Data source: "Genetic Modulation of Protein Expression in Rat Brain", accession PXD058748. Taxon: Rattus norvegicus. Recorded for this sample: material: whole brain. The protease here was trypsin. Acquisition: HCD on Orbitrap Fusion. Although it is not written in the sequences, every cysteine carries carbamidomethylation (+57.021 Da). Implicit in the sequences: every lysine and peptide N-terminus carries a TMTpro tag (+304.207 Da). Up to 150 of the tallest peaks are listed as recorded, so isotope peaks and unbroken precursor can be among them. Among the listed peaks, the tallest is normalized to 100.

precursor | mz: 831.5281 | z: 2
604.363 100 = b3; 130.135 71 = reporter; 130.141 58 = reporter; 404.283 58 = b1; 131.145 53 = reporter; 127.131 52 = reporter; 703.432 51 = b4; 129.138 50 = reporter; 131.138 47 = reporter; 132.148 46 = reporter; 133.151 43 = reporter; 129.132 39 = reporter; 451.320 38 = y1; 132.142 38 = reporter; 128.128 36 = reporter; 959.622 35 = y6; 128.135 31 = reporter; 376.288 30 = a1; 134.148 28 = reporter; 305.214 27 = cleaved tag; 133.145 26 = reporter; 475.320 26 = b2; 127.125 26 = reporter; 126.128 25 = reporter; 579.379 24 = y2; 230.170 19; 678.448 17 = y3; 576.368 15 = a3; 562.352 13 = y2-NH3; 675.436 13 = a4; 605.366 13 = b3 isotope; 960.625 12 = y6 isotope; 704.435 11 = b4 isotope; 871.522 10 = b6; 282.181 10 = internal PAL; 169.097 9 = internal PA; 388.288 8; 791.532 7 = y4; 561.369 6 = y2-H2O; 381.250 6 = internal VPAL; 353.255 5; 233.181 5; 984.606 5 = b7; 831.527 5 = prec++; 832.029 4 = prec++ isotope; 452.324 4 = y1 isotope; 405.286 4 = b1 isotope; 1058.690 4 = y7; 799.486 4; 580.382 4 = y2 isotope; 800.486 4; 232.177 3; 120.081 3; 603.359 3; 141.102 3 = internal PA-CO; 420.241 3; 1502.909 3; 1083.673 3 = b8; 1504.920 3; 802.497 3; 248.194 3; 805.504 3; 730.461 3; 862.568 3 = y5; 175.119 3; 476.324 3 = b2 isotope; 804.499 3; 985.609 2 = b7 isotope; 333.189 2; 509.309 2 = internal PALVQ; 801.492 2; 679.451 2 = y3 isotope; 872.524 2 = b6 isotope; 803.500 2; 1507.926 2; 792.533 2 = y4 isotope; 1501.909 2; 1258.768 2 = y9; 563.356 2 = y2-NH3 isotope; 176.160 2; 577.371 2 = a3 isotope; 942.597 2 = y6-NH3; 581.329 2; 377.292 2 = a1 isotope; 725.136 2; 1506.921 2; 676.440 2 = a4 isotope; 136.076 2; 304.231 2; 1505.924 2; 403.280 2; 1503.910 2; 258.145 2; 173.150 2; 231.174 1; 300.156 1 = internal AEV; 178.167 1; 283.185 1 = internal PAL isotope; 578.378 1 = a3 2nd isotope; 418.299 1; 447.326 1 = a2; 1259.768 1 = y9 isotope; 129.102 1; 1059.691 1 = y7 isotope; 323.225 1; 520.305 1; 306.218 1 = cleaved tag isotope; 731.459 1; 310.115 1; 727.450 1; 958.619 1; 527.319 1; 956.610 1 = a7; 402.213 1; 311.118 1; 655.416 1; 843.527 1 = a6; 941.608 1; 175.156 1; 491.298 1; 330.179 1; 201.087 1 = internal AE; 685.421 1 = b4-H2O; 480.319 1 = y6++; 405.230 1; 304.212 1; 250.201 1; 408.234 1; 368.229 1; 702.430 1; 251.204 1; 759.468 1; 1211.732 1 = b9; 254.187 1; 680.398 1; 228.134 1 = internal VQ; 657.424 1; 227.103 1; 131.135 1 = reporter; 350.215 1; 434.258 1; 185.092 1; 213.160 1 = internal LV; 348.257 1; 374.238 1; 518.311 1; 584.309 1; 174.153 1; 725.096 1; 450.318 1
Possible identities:
1. VAEVPALVQK, 0.99
Formula: C64[13C]14H134N14[15N]4O20; Theoretical neutral mass: 1661.0373 Da; Precursor mass error: +2.6 ppm; Matched intensity: 89%; Measured neutral mass: 1661.042 Da; Residues whose order the peaks leave open: none